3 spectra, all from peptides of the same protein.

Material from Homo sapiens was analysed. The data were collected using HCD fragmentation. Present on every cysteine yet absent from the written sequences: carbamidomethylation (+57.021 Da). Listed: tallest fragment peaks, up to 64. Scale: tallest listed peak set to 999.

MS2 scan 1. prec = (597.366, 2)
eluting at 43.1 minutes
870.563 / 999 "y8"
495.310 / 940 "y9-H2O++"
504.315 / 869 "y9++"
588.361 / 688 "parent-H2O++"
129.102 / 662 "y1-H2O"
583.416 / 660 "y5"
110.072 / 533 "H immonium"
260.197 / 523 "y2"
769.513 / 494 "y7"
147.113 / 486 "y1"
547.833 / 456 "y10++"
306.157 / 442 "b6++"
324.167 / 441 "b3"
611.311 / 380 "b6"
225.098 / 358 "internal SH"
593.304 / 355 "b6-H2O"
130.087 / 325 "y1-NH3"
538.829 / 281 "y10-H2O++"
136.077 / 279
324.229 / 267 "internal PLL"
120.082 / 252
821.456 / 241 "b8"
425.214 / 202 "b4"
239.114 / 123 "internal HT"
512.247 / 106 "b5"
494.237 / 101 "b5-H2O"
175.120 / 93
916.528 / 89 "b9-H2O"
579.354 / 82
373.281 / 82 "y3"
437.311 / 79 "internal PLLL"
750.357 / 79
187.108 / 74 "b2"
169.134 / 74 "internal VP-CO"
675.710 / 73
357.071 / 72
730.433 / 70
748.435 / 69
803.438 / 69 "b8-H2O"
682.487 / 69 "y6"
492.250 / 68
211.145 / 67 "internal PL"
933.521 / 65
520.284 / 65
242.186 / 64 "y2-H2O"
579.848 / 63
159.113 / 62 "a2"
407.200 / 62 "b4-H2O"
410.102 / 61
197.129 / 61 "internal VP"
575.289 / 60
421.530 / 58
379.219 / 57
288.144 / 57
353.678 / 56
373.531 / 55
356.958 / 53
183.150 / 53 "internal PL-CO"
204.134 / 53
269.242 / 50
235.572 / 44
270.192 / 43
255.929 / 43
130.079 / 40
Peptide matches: {"VSHTSVPLLLK": "99%"}

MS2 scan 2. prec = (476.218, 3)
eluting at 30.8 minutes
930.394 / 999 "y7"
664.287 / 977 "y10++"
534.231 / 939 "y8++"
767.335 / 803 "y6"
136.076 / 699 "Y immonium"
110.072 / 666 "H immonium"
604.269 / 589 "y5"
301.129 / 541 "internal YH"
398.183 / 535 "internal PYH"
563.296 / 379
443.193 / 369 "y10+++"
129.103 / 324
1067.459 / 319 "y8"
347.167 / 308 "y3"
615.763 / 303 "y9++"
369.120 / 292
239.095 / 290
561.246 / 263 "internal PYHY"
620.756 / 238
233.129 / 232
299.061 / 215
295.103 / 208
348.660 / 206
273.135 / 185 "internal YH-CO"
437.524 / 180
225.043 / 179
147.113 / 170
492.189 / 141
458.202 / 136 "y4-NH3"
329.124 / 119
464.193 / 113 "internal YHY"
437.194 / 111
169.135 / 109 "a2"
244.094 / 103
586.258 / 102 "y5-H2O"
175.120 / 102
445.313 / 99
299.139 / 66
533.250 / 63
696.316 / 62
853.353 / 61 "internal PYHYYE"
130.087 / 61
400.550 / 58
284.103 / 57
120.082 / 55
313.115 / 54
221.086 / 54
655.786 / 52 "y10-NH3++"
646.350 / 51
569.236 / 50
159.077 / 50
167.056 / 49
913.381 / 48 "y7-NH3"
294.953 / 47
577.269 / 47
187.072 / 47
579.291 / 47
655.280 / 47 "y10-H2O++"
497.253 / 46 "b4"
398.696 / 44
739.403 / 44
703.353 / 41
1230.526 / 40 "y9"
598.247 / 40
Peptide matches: {"VPYHYYEQGRD": "99%"}

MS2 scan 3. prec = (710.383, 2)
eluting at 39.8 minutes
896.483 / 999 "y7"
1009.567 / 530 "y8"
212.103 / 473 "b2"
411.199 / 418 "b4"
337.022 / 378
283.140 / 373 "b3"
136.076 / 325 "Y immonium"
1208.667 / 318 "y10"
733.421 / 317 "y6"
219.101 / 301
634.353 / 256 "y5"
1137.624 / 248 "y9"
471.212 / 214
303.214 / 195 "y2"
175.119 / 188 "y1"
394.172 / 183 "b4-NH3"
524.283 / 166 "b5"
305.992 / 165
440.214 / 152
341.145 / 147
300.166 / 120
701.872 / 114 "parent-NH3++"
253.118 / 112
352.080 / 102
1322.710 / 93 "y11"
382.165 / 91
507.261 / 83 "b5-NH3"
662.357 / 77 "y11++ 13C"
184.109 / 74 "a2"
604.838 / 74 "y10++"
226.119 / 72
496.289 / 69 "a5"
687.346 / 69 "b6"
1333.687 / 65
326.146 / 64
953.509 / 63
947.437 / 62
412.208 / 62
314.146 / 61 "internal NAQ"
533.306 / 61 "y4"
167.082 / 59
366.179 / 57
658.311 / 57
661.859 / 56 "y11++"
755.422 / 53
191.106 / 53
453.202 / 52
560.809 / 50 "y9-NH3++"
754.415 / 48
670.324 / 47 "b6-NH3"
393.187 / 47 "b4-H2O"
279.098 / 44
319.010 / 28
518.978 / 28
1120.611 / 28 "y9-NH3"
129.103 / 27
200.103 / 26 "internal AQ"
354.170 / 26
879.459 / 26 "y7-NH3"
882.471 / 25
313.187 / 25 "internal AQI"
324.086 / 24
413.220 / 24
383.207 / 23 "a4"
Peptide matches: {"PNAQIYVTTEKR": "99%"}

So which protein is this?
Alpha-N-acetylgalactosaminide alpha-2,6-sialyltransferase 3 (ST6GALNAC3, Q8NDV1).

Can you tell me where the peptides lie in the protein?
VSHTSVPLLLK (128-138), PNAQIYVTTEKR (181-192), VPYHYYEQGRD (251-261).

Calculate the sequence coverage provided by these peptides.
Coverage by residue: 34 of 305 (11%).